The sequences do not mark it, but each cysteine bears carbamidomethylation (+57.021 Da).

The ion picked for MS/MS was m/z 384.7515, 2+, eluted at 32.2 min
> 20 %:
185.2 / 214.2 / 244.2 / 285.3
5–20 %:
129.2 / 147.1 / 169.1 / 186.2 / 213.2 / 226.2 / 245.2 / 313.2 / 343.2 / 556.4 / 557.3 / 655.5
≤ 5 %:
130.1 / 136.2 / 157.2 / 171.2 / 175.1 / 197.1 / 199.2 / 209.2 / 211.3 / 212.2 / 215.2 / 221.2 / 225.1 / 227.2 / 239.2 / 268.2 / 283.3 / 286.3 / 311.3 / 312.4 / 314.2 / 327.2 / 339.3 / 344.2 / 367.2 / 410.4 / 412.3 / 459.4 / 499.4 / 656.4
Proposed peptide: IVGGVVPK (prob. 99%)
Mods: none | Mass error: -2.7 ppm | Matched intensity: 60% | Bond coverage: 5 of 7 | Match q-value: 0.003 | Source protein: Elongation factor G (fusA, A0ABT6EU98) | Protein positions: 525-532 | Precursor neutral mass: 767.488 Da | Order not shown by the fragments: G3-V5
Ion assignments: 147.1 -> y1 +K; 244.2 -> y2 +P; 343.2 -> y3 +V; 556.4 -> y6 +GGV; 655.5 -> y7 +V; 213.2 -> b2 +IV; 129.2 -> y1-18; 226.2 -> y2-18; 185.2 -> a2; 557.3 -> y6 isotope; 656.4 -> y7 isotope

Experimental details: The specimen is from Synechococcus sp. The sample: strain: WH7803; genotype: wild type; medium: ASW medium. Protease for the digest: trypsin. Fragment spectra were generated by HCD and measured on Orbitrap Fusion. The fragment scans are low resolution (about ±0.5 m/z).